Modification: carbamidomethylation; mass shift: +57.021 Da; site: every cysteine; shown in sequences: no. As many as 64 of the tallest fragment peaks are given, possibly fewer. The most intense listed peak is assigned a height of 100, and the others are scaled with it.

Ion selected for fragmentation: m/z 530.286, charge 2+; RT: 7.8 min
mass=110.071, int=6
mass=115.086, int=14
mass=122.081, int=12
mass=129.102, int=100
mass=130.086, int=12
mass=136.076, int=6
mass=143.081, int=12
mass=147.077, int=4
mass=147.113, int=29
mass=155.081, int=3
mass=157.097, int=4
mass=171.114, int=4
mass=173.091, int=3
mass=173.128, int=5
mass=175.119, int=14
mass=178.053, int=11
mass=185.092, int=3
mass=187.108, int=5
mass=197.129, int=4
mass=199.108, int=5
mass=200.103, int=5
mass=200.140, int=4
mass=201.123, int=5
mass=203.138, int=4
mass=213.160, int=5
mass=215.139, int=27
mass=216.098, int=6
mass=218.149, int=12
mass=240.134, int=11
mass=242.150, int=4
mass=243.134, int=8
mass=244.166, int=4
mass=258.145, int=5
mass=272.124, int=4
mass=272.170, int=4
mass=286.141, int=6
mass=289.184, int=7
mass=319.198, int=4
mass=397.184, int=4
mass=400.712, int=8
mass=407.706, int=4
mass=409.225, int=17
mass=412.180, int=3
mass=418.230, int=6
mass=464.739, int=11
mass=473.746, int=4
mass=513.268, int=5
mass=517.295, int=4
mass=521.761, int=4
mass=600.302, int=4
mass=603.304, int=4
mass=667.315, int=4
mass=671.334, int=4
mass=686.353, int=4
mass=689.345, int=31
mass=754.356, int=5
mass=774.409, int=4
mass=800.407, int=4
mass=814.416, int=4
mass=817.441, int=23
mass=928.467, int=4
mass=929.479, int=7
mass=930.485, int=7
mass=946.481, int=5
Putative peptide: LEKGDVEAAK
Assignment confidence: confident
Formula: C45H78N12O17
Calculated mass: 1058.5608 Da
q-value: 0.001
Observed mass: 1058.557 Da
Termini: one end was not made by the enzyme
Labelled peaks:
115.086	internal AA-CO
129.102	y1-H2O
130.086	y1-NH3
143.081	internal AA
147.113	y1
200.140	y2-H2O
201.123	y2-NH3
215.139	a2
218.149	y2
240.134	internal EK-H2O
243.134	b2
258.145	internal EK
272.124	internal GDV
289.184	y3
400.712	y8-NH3²⁺
409.225	y8²⁺
418.230	y4
464.739	y9-H2O²⁺
473.746	y9²⁺
517.295	y5
671.334	y7-H2O
689.345	y7
754.356	b7-NH3
800.407	y8-NH3
817.441	y8
928.467	y9-H2O
946.481	y9

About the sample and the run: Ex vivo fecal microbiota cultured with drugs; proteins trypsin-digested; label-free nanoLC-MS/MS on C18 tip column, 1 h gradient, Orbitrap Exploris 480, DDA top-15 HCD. Recorded for this sample: organism: human gut metagenome; material: feces (ex vivo cultured gut microbiota). For digestion, trypsin was used. Instrument: Orbitrap Exploris 480 (fragmentation by HCD).